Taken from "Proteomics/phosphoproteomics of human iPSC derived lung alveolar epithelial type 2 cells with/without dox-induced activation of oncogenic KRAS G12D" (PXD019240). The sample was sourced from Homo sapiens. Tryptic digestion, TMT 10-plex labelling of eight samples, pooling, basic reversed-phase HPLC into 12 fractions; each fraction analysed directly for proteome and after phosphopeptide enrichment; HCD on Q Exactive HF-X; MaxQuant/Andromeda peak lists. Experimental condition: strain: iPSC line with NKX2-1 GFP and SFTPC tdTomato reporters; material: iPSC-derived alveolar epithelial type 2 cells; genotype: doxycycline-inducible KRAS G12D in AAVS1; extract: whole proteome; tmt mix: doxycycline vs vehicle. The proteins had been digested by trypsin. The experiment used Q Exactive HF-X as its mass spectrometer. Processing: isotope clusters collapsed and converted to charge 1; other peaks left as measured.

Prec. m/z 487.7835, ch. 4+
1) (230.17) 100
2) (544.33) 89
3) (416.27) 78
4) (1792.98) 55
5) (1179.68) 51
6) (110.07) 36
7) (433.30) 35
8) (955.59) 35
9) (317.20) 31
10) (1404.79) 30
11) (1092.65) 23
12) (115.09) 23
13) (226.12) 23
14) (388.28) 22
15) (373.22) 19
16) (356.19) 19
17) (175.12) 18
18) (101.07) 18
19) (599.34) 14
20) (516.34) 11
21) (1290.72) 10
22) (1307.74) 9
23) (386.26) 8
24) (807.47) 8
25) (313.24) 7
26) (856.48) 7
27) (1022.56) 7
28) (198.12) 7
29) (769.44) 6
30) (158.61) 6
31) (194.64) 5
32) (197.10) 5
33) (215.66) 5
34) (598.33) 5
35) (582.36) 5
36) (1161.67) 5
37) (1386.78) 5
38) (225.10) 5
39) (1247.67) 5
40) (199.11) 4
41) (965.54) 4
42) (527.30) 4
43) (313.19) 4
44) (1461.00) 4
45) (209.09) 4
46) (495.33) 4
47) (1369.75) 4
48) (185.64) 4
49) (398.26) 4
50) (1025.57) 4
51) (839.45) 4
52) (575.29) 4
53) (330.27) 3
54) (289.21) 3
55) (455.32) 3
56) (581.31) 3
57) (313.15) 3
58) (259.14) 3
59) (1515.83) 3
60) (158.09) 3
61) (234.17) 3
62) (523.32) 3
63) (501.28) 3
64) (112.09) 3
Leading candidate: (tmt)-SVQPQSHK(tmt)PQPTR (0.99)
Mods: a TMT 6/10/11-plex tag on the N-terminus and a TMT 6/10/11-plex tag on K8; Mass error: -0.4 ppm; Bond coverage: 11 of 12; Protein match: La-related protein 1 (LARP1, Q6PKG0); Location: 186-198; Residues the ladder does not order: P11-T12
What each peak is:
175.12 → y1
373.22 → y3
501.28 → y4
598.33 → y5
955.59 → y6
1092.65 → y7
1179.68 → y8
1307.74 → y9
1404.79 → y10
317.20 → b1
416.27 → b2
544.33 → b3
769.44 → b5
856.48 → b6
158.09 → y1-NH3
259.14 → y2-NH3
356.19 → y3-NH3
581.31 → y5-NH3
1161.67 → y8-H2O
1290.72 → y9-NH3
1386.78 → y10-H2O
1515.83 → y11-NH3
398.26 → b2-H2O
527.30 → b3-NH3
839.45 → b6-NH3
289.21 → a1
388.28 → a2
516.34 → a3
197.10 → internal SH-CO
198.12 → internal QP-CO
199.11 → internal PT
225.10 → internal SH
226.12 → internal QP
313.15 → internal PQS
455.32 → internal K(tmt)P
495.33 → internal HK(tmt)
582.36 → internal SHK(tmt)
807.47 → internal PQSHK(tmt)
101.07 → Imm-Q
110.07 → Imm-H
112.09 → Imm-R-NH3
230.17 → intact tag